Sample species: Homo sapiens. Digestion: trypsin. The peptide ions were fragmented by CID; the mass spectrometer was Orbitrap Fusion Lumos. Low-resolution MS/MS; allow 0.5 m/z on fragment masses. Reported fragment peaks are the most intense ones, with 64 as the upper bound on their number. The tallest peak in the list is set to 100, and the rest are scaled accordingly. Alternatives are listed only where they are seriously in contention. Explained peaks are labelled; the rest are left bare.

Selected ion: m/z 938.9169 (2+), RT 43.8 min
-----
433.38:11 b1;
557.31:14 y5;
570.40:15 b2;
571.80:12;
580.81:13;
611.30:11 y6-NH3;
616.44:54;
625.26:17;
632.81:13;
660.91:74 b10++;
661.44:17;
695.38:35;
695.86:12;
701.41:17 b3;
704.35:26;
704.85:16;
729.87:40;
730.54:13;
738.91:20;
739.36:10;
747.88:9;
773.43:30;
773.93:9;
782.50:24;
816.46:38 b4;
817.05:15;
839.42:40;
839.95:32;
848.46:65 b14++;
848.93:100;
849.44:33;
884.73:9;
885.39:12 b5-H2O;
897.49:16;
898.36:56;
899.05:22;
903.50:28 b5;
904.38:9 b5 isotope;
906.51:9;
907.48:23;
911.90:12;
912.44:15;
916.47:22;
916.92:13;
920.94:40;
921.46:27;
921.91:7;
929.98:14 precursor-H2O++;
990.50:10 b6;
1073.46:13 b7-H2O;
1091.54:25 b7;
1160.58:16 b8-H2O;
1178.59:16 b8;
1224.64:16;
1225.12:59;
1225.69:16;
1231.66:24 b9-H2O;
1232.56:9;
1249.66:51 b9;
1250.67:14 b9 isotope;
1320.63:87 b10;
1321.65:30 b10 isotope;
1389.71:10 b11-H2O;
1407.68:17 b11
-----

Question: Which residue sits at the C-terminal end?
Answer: Y (tyrosine).

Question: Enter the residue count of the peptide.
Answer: Length: 15 residues.

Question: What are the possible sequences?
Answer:
1) (+304.21)-QHMDSSTSAASSSNY	0.99

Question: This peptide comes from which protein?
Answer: Ribonuclease pancreatic (RNASE1, P61823, Bos taurus), residues 37 to 51.

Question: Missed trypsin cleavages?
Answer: None were missed.

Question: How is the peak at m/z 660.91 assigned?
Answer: mz=660.91; ion=b10++; description=the first 10 residues (QHMDSSTSAA), charge 2+

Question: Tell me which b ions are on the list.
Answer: b1, b2, b3, b4, b5, b6, b7, b8, b9, b10, b11 and b14.